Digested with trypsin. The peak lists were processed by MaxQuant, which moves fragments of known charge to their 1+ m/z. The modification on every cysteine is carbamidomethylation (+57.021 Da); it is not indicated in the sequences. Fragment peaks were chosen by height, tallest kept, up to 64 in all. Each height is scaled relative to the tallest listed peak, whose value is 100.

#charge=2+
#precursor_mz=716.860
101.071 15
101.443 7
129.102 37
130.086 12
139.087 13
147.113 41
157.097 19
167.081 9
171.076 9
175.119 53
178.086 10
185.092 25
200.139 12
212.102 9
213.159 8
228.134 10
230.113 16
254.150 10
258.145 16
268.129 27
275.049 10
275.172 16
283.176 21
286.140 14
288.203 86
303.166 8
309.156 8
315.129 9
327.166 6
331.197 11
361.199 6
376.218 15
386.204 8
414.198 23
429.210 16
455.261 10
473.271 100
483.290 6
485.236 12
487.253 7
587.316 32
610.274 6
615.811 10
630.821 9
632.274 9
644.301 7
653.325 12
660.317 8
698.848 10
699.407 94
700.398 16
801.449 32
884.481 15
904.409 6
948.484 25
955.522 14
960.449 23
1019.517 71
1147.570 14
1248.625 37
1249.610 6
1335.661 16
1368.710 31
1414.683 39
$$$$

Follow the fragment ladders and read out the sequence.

Precursor (2+) at m/z 716.860: neutral mass 1431.705 Da.

Stepping through the y ions from the C-terminus, beginning from water plus a proton (19.018):
y1 147.113: +128.095 = K
y2 275.172: +128.059 = Q
y3 376.218: +101.046 = T
y4 473.271: +97.053 = P
y5 587.316: +114.045 = N
y6 700.398: +113.082 = L/I
y7 801.449: +101.051 = T
y8 948.484: +147.035 = M(+15.99)
y9 1019.517: +71.033 = A
y10 1147.570: +128.053 = Q
y11 1248.625: +101.055 = T
y12 1335.661: +87.036 = S
Last y -> MH+ (whole peptide): 97.05 = P

b series, N-terminal end first, starting from the mass of a proton (1.007):
b2 185.092: +184.085 = a gap consistent with P + S
b3 286.140: +101.048 = T
b4 414.198: +128.058 = Q
b5 485.236: +71.038 = A
b6 632.274: +147.038 = M(+15.99)
b ion 960.449: +328.175 = a gap that this step does not resolve

The peptide comes out as PSTQAM[Oxidation]TLNPTQK, calculated mass 1431.703 Da. The ladders do not distinguish L from I.

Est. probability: 0.99
Annotated peaks: 101.071 = imm(Q), 129.102 = y1-H2O, 130.086 = y1-NH3, 147.113 = y1, 157.097 = a2, 167.081 = b2-H2O, 185.092 = b2, 200.139 = int. LN-CO, 212.102 = int. NP, 228.134 = int. LN, 230.113 = int. TQ, 258.145 = a3, 268.129 = b3-H2O, 275.172 = y2, 286.140 = b3, 309.156 = int. PTQ-H2O, 327.166 = int. PTQ, 376.218 = y3, 386.204 = a4, 414.198 = b4, 455.261 = y4-H2O, 473.271 = y4, 485.236 = b5, 587.316 = y5, 615.811 = y11-H2O++, 632.274 = b6, 700.398 = y6, 801.449 = y7, 884.481 = y8-CH4SO, 948.484 = y8, 955.522 = y9-CH4SO, 960.449 = b9, 1019.517 = y9, 1147.570 = y10, 1248.625 = y11, 1335.661 = y12